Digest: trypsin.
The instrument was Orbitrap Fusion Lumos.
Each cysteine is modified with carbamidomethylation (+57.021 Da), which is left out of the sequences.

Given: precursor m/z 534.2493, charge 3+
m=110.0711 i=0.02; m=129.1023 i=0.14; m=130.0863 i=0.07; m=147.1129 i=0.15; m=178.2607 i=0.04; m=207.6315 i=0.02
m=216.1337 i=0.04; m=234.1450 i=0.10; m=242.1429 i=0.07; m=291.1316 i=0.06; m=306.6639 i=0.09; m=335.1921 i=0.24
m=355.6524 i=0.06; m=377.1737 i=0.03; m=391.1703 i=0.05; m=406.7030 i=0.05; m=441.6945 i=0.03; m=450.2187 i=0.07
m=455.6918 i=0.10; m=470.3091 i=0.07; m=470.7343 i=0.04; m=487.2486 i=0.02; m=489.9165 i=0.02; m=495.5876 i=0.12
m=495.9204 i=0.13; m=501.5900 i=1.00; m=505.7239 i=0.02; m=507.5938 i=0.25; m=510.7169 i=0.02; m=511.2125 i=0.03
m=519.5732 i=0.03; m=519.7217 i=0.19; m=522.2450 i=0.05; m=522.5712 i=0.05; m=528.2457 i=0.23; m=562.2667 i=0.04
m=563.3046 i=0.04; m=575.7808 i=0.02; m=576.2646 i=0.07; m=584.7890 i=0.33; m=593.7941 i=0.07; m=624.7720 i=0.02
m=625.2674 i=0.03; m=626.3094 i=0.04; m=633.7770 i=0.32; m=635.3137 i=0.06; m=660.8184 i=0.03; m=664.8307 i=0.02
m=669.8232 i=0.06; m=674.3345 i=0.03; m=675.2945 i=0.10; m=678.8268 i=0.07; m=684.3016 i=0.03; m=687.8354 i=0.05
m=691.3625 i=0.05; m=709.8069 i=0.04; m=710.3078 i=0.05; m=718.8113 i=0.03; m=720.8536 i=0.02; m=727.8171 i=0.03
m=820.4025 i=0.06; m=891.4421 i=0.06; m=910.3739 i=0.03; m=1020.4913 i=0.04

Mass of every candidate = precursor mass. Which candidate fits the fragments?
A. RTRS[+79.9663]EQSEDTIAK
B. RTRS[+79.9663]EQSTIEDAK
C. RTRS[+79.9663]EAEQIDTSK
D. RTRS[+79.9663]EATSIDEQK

It's C: RTRS[+79.9663]EAEQIDTSK. Matches (b and y ions) = 8 for A, 8 for B, 20 for C and 11 for D.

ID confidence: 85%
Other possibilities: RT[+79.9663]RSEAEQIDTSK, probability 10%
What each peak is for the first candidate: 147.1129 y1 +K, 234.1450 y2 +S, 335.1921 y3 +T, 450.2187 y4 +D, 563.3046 y5 +I, 691.3625 y6 +Q, 820.4025 y7 +E, 891.4421 y8 +A, 1020.4913 y9 +E, 207.6315 b3++ +RTR, 291.1316 b4++ +S[+79.9663], 355.6524 b5++ +E, 391.1703 b6++ +A, 910.3739 b7 +E, 455.6918 b7++, 519.7217 b8++ +Q, 576.2646 b9++ +I, 633.7770 b10++ +D, 684.3016 b11++ +T, 727.8171 b12++ +S, 129.1023 y1-H2O, 130.0863 y1-NH3, 216.1337 y2-H2O, 674.3345 y6-NH3, 242.1429 b4-H3PO4++, 306.6639 b5-H3PO4++, 406.7030 b7-H3PO4++, 470.7343 b8-H3PO4++, 510.7169 b8-H2O++, 511.2125 b8-NH3++, 584.7890 b10-H3PO4++, 624.7720 b10-H2O++, 625.2674 b10-NH3++, 635.3137 b11-H3PO4++, 675.2945 b11-H2O++, 678.8268 b12-H3PO4++, 718.8113 b12-H2O++, 501.5900 prec-H3PO4+++, 528.2457 prec-H2O+++